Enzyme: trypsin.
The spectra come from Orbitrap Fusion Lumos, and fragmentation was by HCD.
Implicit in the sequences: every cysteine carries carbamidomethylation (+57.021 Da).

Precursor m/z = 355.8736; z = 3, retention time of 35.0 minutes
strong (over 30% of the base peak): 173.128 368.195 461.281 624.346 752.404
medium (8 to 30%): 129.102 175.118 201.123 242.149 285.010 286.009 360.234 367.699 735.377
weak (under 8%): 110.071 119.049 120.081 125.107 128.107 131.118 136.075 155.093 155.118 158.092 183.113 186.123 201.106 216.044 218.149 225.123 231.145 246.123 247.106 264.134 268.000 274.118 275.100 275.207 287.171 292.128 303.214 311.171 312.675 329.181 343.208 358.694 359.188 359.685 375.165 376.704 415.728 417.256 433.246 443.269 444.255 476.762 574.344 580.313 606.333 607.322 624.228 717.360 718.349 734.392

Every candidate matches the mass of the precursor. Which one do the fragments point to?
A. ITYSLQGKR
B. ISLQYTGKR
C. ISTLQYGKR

B, sequence ISLQYTGKR. Matched b and y fragment ions: 4 for A, 12 for B and 6 for C.

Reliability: 99%
What each peak is:
Y immonium 136.075
y1-NH3 158.092
a2 173.128
y1 175.118
b2-H2O 183.113
internal-GK 186.123
b2 201.123
y4++ 231.145
internal-LQ 242.149
internal-QY-CO 264.134
internal-TGK 287.171
internal-QY 292.128
y2 303.214
internal-SLQ-H2O 311.171
y5++ 312.675
internal-SLQ 329.181
y3-NH3 343.208
y3 360.234
y6-H2O++ 367.699
y6-NH3++ 368.195
y6++ 376.704
y7++ 433.246
y4-H2O 443.269
y4-NH3 444.255
y4 461.281
y8++ 476.762
y5-H2O 606.333
y5-NH3 607.322
y5 624.346
y6-H2O 734.392
y6-NH3 735.377
y6 752.404